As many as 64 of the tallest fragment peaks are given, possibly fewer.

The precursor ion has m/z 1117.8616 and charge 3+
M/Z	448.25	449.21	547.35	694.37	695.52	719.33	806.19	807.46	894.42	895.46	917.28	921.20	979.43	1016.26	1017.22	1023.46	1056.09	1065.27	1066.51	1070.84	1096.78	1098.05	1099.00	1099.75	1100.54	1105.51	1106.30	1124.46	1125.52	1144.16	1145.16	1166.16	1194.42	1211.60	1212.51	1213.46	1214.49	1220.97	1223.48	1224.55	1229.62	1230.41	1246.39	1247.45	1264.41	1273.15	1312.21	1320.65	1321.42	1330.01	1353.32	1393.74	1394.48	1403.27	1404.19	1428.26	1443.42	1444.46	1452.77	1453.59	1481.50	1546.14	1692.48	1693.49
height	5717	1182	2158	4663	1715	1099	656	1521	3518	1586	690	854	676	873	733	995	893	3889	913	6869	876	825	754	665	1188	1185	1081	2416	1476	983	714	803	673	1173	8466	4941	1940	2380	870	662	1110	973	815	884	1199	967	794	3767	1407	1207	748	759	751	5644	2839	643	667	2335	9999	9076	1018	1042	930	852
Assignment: (+229.16)-GLTFASDGSFPSDEGSSQEVTESLFVGESR
How sure: 0.90
Close rivals: none close
PTMs: a TMT 6/10/11-plex tag on the N-terminus
Chemical formula: C141[13C]4H220N35[15N]O55
Backbone bonds with an ion: 14 of 29
Source protein: Cell surface hyaluronidase (Cemip2, Q5FWI3)
Residues: 807-836
Species: Mus musculus
Measured neutral mass: 3350.563 Da
Order not fixed by the main ion series: G1-A5, S6-S9, P11-D13, E14-E19, S29-R30
Peak assignments: y4 = 448.25, y4 M+1 = 449.21, y5 = 547.35, y6 = 694.37, y6 M+1 = 695.52, b5 = 719.33, y7 = 807.46, y8 = 894.42, y8 M+1 = 895.46, y17²⁺ = 921.20, y9 = 1023.46, b19-H2O²⁺ = 1056.09, b19²⁺ = 1065.27, y20²⁺ = 1070.84, b20-H2O²⁺ = 1105.51, y10 = 1124.46, y10 M+1 = 1125.52, y21²⁺ = 1144.16, b10-H2O = 1194.42, b10 = 1212.51, b10 M+1 = 1213.46, y11 = 1223.48, y11 M+1 = 1224.55, b22²⁺ = 1229.62, b23²⁺ = 1273.15, b24-H2O²⁺ = 1320.65, b24²⁺ = 1330.01, b25²⁺ = 1403.27, b26²⁺ = 1452.77, b27²⁺ = 1481.50, b28²⁺ = 1546.14

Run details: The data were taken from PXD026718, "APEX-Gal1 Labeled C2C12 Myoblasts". Organism(s): Mus musculus. The proteins had been digested by trypsin. The mass spectrometer used was Orbitrap Fusion, with CID as the fragmentation method. MS2 resolution: low (0.5 m/z tolerance).